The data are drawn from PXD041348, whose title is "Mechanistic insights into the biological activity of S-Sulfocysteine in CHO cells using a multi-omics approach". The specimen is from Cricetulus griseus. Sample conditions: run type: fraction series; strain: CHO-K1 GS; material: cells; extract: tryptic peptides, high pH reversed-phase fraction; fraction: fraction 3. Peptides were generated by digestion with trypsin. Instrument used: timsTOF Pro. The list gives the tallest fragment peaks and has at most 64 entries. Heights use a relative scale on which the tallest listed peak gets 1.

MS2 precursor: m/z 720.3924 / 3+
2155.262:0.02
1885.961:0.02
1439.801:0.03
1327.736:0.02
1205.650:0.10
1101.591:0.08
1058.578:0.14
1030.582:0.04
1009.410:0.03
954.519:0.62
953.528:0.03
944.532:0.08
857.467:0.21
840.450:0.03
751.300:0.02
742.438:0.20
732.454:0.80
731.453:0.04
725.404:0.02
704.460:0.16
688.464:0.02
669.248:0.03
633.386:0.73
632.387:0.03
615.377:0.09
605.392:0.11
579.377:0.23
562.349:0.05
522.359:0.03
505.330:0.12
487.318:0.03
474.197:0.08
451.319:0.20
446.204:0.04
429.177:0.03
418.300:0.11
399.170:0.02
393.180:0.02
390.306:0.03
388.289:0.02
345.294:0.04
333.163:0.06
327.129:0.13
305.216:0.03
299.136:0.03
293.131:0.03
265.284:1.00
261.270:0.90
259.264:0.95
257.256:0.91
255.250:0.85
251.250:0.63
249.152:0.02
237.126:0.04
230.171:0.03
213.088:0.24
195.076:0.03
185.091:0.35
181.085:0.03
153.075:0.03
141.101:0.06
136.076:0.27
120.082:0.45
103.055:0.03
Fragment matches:
451.32 y1
579.38 y2
742.44 y3
857.47 y4
954.52 y5
1101.59 y6
418.30 b1
505.33 b2
633.39 b3
732.45 b4
944.53 b6
1058.58 b7
1205.65 b8
562.35 y2-NH3
725.40 y3-NH3
840.45 y4-NH3
487.32 b2-H2O
615.38 b3-H2O
390.31 a1
605.39 a3
704.46 a4
1030.58 a7
327.13 internal PDN
474.20 internal PDNF
120.08 immonium F
136.08 immonium Y
305.22 tag ion
Top hit: (tmtpro)-LSQVPDNFPDYQK(tmtpro)
Est. probability: 99%
Other contenders: none found
Modified residues: a TMTpro tag on the N-terminus and a TMTpro tag on K13
Mass error: -0.1 ppm
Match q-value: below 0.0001
From protein: Terpene cyclase/mutase family member (Lss, G3H8Y0)
Organism: Cricetulus griseus
Observed mass: 2158.155 Da